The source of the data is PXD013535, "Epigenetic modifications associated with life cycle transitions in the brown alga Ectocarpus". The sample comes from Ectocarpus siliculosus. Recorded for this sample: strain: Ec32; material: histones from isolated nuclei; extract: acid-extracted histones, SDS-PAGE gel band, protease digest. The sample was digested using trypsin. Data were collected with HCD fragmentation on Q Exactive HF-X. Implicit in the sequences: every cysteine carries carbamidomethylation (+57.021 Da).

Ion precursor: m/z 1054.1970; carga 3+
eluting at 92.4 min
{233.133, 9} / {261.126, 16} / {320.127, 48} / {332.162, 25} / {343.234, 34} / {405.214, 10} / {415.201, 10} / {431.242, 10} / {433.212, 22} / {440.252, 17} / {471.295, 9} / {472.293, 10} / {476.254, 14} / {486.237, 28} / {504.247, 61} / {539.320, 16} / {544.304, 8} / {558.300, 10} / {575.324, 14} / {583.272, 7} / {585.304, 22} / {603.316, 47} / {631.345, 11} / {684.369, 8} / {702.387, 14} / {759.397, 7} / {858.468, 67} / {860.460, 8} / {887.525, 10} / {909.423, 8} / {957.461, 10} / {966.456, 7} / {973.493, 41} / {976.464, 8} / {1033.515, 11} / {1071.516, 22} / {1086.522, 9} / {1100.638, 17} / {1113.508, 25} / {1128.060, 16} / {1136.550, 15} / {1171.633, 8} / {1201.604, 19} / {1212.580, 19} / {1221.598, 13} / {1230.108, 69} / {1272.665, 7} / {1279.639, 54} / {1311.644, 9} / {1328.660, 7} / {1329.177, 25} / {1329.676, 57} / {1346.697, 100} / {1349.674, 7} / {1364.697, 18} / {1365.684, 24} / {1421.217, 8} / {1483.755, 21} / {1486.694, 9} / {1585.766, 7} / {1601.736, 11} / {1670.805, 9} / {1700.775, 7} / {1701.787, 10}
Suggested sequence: TAM[Oxidation]LAVVGFLTQENWHPLYN[Deamidated]GGLSSNPVK
How sure: very strong
Modified residues: oxidation on M3 and deamidation on N20; Formula: C143H218N36O43S; Share of listed intensity explained: 77%; Backbone bonds with an ion: 16 of 28; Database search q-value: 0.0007; From protein: Light harvesting complex protein (LHCP23, D7G8V9); Location: 83-111
Peaks accounted for:
233.133 internal-M[Oxidation]L-CO
261.126 internal-M[Oxidation]L
320.127 b3
332.162 internal-AM[Oxidation]L
343.234 y3
405.214 a4
415.201 b4-H2O
433.212 b4
440.252 y4-NH3
476.254 a5
486.237 b5-H2O
504.247 b5
539.320 b6-CH4SO
544.304 y5
575.324 a6
585.304 b6-H2O
603.316 b6
631.345 y6
684.369 b7-H2O
702.387 b7
759.397 b8
858.468 y9
973.493 y10
1071.516 y19++
1128.060 y20++
1136.550 y11
1201.604 y21++
1221.598 y22-NH3++
1230.108 y22++
1279.639 y23++
1329.177 y24++
1329.676 y13-NH3
1346.697 y13
1364.697 y25++
1421.217 y26++
1483.755 y14